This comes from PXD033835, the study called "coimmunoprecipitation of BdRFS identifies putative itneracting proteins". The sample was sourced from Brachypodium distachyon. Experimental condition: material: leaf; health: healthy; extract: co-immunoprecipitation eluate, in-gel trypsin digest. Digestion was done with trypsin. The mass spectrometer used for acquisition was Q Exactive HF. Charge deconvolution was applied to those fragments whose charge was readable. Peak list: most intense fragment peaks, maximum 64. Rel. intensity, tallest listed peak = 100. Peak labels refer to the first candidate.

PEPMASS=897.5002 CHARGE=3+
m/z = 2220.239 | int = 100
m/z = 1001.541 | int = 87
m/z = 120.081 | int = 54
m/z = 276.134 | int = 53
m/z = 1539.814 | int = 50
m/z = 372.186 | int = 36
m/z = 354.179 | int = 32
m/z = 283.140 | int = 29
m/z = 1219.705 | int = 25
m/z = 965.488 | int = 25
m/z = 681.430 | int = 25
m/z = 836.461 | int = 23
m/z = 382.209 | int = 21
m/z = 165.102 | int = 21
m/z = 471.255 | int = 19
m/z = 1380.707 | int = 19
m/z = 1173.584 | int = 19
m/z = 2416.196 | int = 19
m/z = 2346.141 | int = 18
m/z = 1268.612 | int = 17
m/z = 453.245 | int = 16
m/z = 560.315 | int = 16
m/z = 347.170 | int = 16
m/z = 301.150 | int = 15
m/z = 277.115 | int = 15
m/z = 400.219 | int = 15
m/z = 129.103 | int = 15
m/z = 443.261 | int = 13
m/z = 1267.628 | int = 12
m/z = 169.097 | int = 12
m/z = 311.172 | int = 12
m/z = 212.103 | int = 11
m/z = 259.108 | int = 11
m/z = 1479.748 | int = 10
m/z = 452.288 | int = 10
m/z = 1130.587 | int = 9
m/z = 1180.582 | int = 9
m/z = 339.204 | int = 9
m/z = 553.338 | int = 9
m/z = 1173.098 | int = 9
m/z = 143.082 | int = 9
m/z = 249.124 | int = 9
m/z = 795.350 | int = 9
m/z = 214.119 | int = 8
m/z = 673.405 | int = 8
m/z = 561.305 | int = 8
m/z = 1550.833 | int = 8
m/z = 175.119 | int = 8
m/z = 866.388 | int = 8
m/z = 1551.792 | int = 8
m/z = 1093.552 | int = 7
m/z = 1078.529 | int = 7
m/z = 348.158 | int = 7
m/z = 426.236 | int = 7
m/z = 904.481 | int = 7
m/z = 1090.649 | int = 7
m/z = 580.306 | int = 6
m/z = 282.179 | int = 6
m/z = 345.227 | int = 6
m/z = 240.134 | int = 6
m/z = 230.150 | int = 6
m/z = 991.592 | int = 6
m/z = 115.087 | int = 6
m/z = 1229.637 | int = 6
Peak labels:
| m/z | ion |
|---|---|
| 580.306 | y5 |
| 904.481 | y8 |
| 1001.541 | y9 |
| 1130.587 | y10 |
| 1229.637 | y11 |
| 1539.814 | y14 |
| 2220.239 | y21 |
| 143.082 | b2 |
| 214.119 | b3 |
| 301.150 | b4 |
| 372.186 | b5 |
| 471.255 | b6 |
| 129.103 | y1-H2O |
| 283.140 | b4-H2O |
| 354.179 | b5-H2O |
| 453.245 | b6-H2O |
| 115.087 | a2 |
| 443.261 | a6 |
| 169.097 | int PA |
| 212.103 | int PN |
| 230.150 | int TK |
| 249.124 | int FT |
| 282.179 | int PAL |
| 311.172 | int PNV |
| 339.204 | int AVPA |
| 452.288 | int PALGL |
| 120.081 | imm(F) |
Best candidate: AAASAVPALGLTKPNVVEPPQVNFTAK 0.90
PTMs: none
Theoretical neutral mass: 2689.4803 Da
Explained intensity: 53%
Bond coverage: 11 of 26
Source protein: Cytosol aminopeptidase domain-containing protein (LOC112272028, I1IDF4)